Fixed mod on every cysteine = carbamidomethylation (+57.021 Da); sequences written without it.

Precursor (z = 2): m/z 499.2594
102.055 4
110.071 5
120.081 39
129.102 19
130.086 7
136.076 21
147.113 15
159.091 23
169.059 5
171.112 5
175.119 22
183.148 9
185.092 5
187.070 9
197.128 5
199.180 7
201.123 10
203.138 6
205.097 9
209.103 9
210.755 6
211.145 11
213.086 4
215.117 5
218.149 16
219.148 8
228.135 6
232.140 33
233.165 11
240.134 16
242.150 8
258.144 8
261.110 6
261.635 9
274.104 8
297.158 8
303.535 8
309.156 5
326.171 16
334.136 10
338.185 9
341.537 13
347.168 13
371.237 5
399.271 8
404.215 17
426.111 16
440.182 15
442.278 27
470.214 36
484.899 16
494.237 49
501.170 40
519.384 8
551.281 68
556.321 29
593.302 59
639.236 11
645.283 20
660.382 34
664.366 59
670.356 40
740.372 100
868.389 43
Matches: {"GSLFVFDGR": "almost certain"}
Formula: C46H68N12O13
Calculated monoisotopic mass: 996.5029 Da
Intensity explained: 30%
Bond coverage: 6 of 8
Protein's organism: Chlamydomonas reinhardtii
Stretches of unproven order: G1-L3
Matched peaks:
120.081,Imm-F
175.119,y_1
215.117,y_2-NH3
232.140,y_2
240.134,b_3-H2O
258.144,b_3
297.158,y_5++
347.168,y_3
494.237,y_4
593.302,y_5
740.372,y_6

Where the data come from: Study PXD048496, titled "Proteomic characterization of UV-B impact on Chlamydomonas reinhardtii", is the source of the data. The sample was prepared from Chlamydomonas reinhardtii. Recorded for this sample: material: cells, membrane-enriched pellet; treatment: control (UV-B blocked); time: 16 h; medium: High Salt Medium. The peptides come from proteins digested with trypsin. MS/MS acquired on Q Exactive HF.